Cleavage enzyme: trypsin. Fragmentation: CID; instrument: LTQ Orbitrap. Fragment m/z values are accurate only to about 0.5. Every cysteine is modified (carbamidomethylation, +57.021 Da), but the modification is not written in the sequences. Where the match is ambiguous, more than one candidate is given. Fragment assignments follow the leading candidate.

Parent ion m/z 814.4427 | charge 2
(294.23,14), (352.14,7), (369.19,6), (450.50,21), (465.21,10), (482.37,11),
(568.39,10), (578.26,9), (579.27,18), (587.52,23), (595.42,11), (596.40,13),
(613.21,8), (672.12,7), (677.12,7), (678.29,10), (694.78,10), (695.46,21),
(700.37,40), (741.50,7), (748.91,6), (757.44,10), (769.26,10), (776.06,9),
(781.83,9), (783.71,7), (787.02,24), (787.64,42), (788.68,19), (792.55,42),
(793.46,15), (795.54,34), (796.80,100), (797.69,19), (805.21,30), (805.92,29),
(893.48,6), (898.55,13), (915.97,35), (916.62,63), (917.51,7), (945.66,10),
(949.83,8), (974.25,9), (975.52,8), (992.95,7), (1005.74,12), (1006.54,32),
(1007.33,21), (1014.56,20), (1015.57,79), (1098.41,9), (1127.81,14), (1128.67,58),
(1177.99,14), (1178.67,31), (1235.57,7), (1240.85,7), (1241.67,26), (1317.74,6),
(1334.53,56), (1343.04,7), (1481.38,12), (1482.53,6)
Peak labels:
y2 294.23
y5 587.52
y6 700.37
y7 787.64
y8 916.62
y9 1015.57
y10 1128.67
y11 1241.67
y12 1343.04
y12^2 672.12
y14^2 757.44
b6 613.21
b11 1178.67
b12 1235.57
b13 1334.53
b14^2 741.50
y8-H2O 898.55
b4-H2O 369.19
b5-H2O 482.37
b6-H2O 595.42
b6-NH3 596.40
b7-NH3 695.46
b13-NH3 1317.74
y7 13C 788.68
y8 13C 917.51
Proposed sequence: NNGTLLVQ[+0.9840]SLHGVFK (0.95)
Modified residues: deamidation on Q8 | Calculated mass: 1626.8730 Da | Error: -1.3 ppm | Bond coverage: 13 of 14 | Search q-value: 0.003 | Neutral mass: 1626.871 Da